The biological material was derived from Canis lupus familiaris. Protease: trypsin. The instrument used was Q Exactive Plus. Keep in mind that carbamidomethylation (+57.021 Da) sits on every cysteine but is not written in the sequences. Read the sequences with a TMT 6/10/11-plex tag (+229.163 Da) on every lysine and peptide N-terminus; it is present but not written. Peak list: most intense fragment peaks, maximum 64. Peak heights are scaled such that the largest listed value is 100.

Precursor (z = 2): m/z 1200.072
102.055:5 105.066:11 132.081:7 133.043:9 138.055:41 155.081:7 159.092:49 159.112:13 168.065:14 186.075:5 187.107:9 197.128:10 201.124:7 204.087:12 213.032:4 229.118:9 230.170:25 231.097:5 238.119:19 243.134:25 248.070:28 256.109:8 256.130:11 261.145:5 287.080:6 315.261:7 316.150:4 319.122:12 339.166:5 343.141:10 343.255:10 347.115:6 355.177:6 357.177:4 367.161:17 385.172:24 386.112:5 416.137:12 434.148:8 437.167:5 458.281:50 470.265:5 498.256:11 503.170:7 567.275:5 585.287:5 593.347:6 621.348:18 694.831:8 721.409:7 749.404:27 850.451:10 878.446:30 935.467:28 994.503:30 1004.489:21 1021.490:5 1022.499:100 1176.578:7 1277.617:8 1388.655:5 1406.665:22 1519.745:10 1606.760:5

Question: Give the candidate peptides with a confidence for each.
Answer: LDYQEGSPGTEISCWSVEL
How sure: 99%

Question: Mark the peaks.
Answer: 261.15 y2; 343.26 b1; 458.28 b2; 621.35 b3; 749.40 b4; 878.45 b5; 935.47 b6; 1022.50 b7; 1176.58 b9; 1277.62 b10; 1406.67 b11; 1519.75 b12; 243.13 y2-H2O; 1004.49 b7-H2O; 1388.66 b11-H2O; 315.26 a1; 593.35 a3; 721.41 a4; 850.45 a5; 994.50 a7; 155.08 int PG; 159.11 int SV-CO; 187.11 int SV; 201.12 int IS; 229.12 int VE; 231.10 int TE; 238.12 int PGT-H2O; 248.07 int SC; 256.13 int PGT; 316.15 int SVE; 319.12 int CW-CO; 347.12 int CW; 385.17 int PGTE; 416.14 int SCW-H2O; 434.15 int SCW; 498.26 int PGTEI; 585.29 int PGTEIS; 102.06 E immonium; 133.04 C(cam) immonium; 159.09 W immonium; 230.17 cleaved tag

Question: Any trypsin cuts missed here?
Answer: It has none.

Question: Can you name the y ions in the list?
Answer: y2.

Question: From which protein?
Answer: Inter-alpha-trypsin inhibitor heavy chain 4 (ITIH4, A0A8C0M760), residues 968 to 986.

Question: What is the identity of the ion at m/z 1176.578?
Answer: m/z 1176.578: b9, the first 9 residues (LDYQEGSPG), charge 1+.